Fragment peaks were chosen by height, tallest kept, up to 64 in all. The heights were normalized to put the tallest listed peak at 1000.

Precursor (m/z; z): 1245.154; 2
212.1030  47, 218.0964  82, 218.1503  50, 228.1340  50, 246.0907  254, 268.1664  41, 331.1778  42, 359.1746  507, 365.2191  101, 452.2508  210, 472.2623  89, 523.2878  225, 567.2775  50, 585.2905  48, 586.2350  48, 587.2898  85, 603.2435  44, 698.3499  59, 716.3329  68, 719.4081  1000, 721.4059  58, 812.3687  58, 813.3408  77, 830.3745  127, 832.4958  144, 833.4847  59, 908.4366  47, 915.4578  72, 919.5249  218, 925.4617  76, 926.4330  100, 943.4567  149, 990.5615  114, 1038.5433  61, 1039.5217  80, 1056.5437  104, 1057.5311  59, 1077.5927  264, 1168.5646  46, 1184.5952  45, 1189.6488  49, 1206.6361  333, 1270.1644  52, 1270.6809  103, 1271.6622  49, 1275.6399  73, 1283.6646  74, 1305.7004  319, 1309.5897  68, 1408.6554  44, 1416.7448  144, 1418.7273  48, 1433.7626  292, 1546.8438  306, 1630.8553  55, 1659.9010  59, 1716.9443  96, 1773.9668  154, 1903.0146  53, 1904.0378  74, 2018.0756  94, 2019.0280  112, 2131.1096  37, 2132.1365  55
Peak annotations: 218.0964 is a2, 218.1503 is y2, 228.1340 is internal-QV, 246.0907 is b2, 268.1664 is internal-PVA, 331.1778 is a3, 359.1746 is b3, 365.2191 is y3, 452.2508 is y4, 472.2623 is b4, 523.2878 is y5, 587.2898 is b5, 716.3329 is b6, 719.4081 is y7, 812.3687 is b8-18, 813.3408 is b8-17, 830.3745 is b8, 832.4958 is y8, 915.4578 is a9, 919.5249 is y9, 926.4330 is b9-17, 943.4567 is b9, 990.5615 is y10, 1039.5217 is b10-17, 1056.5437 is b10, 1077.5927 is y11, 1184.5952 is b11, 1206.6361 is y12, 1283.6646 is b12, 1305.7004 is y13, 1416.7448 is y14-17, 1433.7626 is y14, 1546.8438 is y15, 1716.9443 is y17, 1773.9668 is y18, 1903.0146 is y19, 2131.1096 is y21
Rank 1: NMLLDEGGLLQVESASLPVASFAK, probability 99%
Theoretical neutral mass: 2488.2883 Da
Bonds covered: 20 of 23
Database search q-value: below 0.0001
Precursor neutral mass: 2488.293 Da

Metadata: The material is from Nematostella vectensis. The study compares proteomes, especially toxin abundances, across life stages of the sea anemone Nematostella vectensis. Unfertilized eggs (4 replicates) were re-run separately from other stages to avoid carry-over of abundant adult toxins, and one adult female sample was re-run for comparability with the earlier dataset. Protein digestion was performed with trypsin. The spectra come from Q Exactive, and fragmentation was by HCD.